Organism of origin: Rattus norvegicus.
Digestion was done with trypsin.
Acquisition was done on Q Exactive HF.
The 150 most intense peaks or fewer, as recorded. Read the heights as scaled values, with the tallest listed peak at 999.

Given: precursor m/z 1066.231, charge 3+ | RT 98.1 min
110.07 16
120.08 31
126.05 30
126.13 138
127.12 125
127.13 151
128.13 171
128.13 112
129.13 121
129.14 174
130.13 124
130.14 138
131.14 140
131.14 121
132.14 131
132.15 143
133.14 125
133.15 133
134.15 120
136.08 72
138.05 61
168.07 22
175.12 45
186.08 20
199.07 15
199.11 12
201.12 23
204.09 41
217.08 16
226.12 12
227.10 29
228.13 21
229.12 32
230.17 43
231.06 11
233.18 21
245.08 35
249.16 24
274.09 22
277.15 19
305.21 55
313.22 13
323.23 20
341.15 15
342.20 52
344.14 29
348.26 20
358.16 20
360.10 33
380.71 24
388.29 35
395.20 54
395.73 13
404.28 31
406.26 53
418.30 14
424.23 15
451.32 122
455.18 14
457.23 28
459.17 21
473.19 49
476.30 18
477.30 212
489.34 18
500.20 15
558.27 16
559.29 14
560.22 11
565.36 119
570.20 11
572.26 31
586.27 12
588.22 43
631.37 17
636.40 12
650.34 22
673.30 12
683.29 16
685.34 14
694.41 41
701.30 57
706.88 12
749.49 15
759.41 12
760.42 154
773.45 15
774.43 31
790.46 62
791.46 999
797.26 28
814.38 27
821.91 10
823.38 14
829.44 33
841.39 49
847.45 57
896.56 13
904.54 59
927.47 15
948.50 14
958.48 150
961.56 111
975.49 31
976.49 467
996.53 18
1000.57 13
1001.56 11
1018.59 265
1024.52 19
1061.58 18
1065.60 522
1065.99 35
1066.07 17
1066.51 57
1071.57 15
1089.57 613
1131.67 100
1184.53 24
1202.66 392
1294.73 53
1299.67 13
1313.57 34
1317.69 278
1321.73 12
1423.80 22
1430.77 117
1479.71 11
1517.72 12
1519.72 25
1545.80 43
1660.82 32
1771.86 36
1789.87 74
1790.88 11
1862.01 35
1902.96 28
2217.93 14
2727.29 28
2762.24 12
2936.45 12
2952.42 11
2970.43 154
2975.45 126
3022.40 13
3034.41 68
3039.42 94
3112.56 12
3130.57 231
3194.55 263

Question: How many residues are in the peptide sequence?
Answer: Residues: 24.

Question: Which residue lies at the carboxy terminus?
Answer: Lysine (K)

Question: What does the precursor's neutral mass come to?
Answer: That works out to 3195.671 Da: (m/z − 1.00728) × 3.

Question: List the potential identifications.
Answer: (+304.21)-TAPGESEILDLDDELYLGGLPENK(+304.21)
Match confidence: confident, 99%

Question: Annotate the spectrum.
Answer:
| m/z | ion |
|---|---|
| 451.32 | y1 |
| 565.36 | y2 |
| 694.41 | y3 |
| 791.46 | y4 |
| 904.54 | y5 |
| 961.56 | y6 |
| 1018.59 | y7 |
| 1131.67 | y8 |
| 1294.73 | y9 |
| 406.26 | b1 |
| 477.30 | b2 |
| 631.37 | b4 |
| 760.42 | b5 |
| 847.45 | b6 |
| 976.49 | b7 |
| 1089.57 | b8 |
| 1202.66 | b9 |
| 1317.69 | b10 |
| 1430.77 | b11 |
| 1545.80 | b12 |
| 1660.82 | b13 |
| 1789.87 | b14 |
| 1902.96 | b15 |
| 773.45 | y4-H2O |
| 774.43 | y4-NH3 |
| 1000.57 | y7-H2O |
| 1001.56 | y7-NH3 |
| 829.44 | b6-H2O |
| 958.48 | b7-H2O |
| 1071.57 | b8-H2O |
| 1299.67 | b10-H2O |
| 1771.86 | b14-H2O |
| 948.50 | a7 |
| 1061.58 | a8 |
| 199.07 | int(ES-H2O) |
| 199.11 | int(PE-CO) |
| 201.12 | int(LD-CO) |
| 217.08 | int(ES) |
| 226.12 | int(APG) |
| 227.10 | int(PE) |
| 228.13 | int(LGG) |
| 229.12 | int(LD) |
| 231.06 | int(DD) |
| 245.08 | int(DE) |
| 249.16 | int(LY-CO) |
| 277.15 | int(LY) |
| 341.15 | int(PEN) |
| 342.20 | int(ILD) |
| 344.14 | int(DLD) |
| 358.16 | int(DEL) |
| 360.10 | int(DDE) |
| 457.23 | int(LDLD) |
| 459.17 | int(DLDD) |
| 473.19 | int(LDDE) |
| 500.20 | int(PGESE) |
| 136.08 | imm Y |
| 305.21 | tag ion |
| 126.13 | reporter |
| 127.12 | reporter |
| 127.13 | reporter |
| 128.13 | reporter |
| 128.13 | reporter |
| 129.13 | reporter |
| 129.14 | reporter |
| 130.13 | reporter |
| 130.14 | reporter |
| 131.14 | reporter |
| 131.14 | reporter |
| 132.14 | reporter |
| 132.15 | reporter |
| 133.14 | reporter |
| 133.15 | reporter |
| 134.15 | reporter |
| 1790.88 | b14 M+1 |

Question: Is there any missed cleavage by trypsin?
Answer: None present.

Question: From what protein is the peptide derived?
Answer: Neurexin-1 (Nrxn1, Q63372), residues 622 to 645 (not unique: other genes encoding it, 1).

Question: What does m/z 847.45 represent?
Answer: m/z 847.45 corresponds to b6, i.e. the first 6 residues (TAPGES), charge 1+.